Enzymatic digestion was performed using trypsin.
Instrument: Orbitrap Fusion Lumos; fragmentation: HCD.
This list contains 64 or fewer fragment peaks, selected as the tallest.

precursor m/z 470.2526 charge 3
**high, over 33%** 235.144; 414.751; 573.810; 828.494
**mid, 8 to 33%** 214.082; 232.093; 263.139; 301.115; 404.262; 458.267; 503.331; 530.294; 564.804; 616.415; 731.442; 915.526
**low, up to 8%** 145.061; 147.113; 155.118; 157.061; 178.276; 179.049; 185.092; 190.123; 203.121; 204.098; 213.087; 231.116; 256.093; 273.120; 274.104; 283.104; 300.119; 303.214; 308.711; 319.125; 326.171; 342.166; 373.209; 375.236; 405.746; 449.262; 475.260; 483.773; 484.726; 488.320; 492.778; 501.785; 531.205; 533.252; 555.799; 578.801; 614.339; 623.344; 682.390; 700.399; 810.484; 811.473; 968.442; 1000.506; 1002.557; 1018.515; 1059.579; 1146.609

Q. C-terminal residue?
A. Lysine, i.e. K.

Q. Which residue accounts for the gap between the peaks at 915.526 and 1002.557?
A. The gap is 87.031, which matches serine (S), residue mass 87.032.

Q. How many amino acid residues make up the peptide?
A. 13 residues.

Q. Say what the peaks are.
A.
m/z 145.061: SG internal
m/z 147.113: y1+
m/z 185.092: SP internal
m/z 213.087: PD internal
m/z 214.082: SGS-H2O internal
m/z 232.093: SGS internal
m/z 235.144: a2+
m/z 263.139: b2+
m/z 300.119: SPD internal
m/z 303.214: y2+
m/z 308.711: y5++
m/z 319.125: SGSS internal
m/z 326.171: PDL internal
m/z 404.262: y3+
m/z 405.746: y7-H2O++
m/z 414.751: y7++
m/z 449.262: y8-H2O++
m/z 458.267: y8++
m/z 492.778: y9-H2O++
m/z 501.785: y9++
m/z 503.331: y4+
m/z 530.294: y10++
m/z 564.804: y11-H2O++
m/z 573.810: y11++
m/z 614.339: y12-H2O++
m/z 616.415: y5+
m/z 623.344: y12++
m/z 682.390: PDLVTR internal
m/z 731.442: y6+
m/z 810.484: y7-H2O+
m/z 811.473: y7-NH3+
m/z 828.494: y7+
m/z 915.526: y8+
m/z 1002.557: y9+
m/z 1059.579: y10+
m/z 1146.609: y11+

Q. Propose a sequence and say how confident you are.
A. YVSGSSPDLVTRK
Certainty: secure, 99%
Could also be: none

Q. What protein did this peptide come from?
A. Tyrosine-protein phosphatase non-receptor type 14 (PTPN14, Q15678, Homo sapiens), residues 589 to 601 (not unique: other genes encoding it, 2).